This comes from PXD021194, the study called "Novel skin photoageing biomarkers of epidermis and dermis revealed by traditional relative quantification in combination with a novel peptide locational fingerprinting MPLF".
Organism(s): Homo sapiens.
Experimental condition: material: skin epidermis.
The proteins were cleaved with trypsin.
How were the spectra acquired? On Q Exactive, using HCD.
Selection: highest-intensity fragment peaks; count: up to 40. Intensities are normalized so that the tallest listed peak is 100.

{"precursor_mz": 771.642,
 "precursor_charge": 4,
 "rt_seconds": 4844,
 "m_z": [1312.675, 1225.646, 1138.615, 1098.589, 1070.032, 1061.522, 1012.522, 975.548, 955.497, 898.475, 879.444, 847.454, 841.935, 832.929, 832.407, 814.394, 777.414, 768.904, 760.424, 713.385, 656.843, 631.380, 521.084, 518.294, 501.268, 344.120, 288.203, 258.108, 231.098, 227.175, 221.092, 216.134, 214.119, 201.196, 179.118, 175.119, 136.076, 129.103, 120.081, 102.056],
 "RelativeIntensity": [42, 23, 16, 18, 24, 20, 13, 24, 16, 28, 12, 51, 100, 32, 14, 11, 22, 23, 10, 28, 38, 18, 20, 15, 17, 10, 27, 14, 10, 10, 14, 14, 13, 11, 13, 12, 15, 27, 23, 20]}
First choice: [+43.0058]-SKELTTEIDNNIEQISSYKSEITELR 60%
Annotated peaks: 175.119 y1 | 288.203 y2 | 518.294 y4 | 631.380 y5 | 760.424 y6 | 847.454 y7 | 975.548 y8 | 1138.615 y9 | 1225.646 y10 | 1312.675 y11 | 656.843 y11^2 | 713.385 y12^2 | 777.414 y13^2 | 841.935 y14^2 | 898.475 y15^2 | 955.497 y16^2 | 1012.522 y17^2 | 1070.032 y18^2 | 501.268 b4 | 832.407 b7 | 768.904 y13-17^2 | 832.929 y14-18^2 | 1061.522 y18-17^2 | 814.394 b7-18 | 216.134 internal KS | 231.098 internal TE | 258.108 internal EQ | 344.120 internal DNN | 102.056 imm. E | 136.076 imm. Y